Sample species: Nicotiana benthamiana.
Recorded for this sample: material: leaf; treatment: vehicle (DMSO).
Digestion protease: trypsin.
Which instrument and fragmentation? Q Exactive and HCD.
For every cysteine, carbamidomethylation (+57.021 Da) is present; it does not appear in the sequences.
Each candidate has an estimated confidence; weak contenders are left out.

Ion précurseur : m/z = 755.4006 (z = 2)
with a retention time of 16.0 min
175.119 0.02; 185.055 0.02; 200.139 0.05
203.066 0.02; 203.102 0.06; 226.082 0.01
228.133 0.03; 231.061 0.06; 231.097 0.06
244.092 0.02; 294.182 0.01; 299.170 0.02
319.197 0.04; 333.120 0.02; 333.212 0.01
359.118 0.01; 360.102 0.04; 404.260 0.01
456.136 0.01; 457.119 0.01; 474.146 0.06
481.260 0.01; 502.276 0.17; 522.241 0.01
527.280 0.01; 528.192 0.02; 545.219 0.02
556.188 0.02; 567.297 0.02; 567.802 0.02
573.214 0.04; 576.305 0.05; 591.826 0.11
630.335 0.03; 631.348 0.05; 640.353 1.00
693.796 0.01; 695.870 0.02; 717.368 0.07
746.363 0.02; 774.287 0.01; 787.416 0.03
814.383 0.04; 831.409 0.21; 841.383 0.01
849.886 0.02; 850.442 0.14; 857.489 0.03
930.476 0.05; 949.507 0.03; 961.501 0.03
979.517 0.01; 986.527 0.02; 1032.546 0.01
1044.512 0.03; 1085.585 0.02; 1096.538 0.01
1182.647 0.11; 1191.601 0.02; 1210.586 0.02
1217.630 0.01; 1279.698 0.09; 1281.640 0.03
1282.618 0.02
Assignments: 640.353: y12++, 591.826: y11++, 1182.647: y11, 1279.698: y12, 203.102: a2, 231.097: b2, 631.348: y12-H2O++, 319.197: y3, 961.501: b9-H2O, 857.489: y8, 1191.601: b11, 986.527: y9, 1085.585: y10, 695.870: y13-H2O++, 979.517: b9, 481.260: b9-H2O++, 294.182: int(PPV)
Best match: TEPPVEGRLPDATK (confidence 99%)
Chemical formula: C65H108N18O23
Monoisotopic mass: 1508.7835 Da
Precursor mass error: +2.1 ppm
Share of listed intensity explained: 51%
Backbone bonds with an ion: 7 of 13
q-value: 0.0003
Residues whose order the peaks leave open: T1-E2, G7-L9, P10-D11, A12-K14